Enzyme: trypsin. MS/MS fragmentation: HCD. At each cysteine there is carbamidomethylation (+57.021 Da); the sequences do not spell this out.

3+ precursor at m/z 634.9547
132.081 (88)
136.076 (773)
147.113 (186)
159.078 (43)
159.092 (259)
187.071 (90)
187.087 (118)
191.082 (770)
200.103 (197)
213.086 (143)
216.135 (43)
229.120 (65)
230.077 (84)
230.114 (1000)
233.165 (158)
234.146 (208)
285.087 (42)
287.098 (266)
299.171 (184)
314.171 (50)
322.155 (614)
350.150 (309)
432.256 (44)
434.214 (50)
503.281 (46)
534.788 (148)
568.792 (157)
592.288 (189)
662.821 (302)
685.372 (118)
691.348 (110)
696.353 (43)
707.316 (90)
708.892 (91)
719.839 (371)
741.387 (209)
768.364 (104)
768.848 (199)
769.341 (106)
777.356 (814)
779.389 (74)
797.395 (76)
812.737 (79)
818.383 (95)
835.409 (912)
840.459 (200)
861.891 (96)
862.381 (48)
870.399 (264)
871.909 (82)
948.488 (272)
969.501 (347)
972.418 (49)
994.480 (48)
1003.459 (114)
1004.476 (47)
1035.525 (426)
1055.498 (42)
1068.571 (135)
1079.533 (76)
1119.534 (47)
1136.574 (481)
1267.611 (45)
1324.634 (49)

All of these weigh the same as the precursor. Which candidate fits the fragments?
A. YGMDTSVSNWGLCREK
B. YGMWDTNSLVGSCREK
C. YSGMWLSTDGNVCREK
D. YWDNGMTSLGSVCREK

Option: D; peptide: YWDNGMTSLGSVCREK. b and y ions matched in the spectrum: 5 for A, 7 for B, 5 for C and 15 for D.

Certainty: secure
Fragment ions: 136.076 -> immonium Y; 147.113 -> y1+; 159.092 -> immonium W; 230.077 -> DN internal; 287.098 -> DNG internal; 322.155 -> a2+; 350.150 -> b2+; 432.256 -> y3+; 568.792 -> y10++; 592.288 -> y4+; 662.821 -> y12++; 719.839 -> y13++; 768.848 -> y14-NH3++; 777.356 -> y14++; 818.383 -> y7-NH3+; 835.409 -> y7+; 870.399 -> y15++; 948.488 -> y8+; 1035.525 -> y9+; 1136.574 -> y10+; 1267.611 -> y11+; 1324.634 -> y12+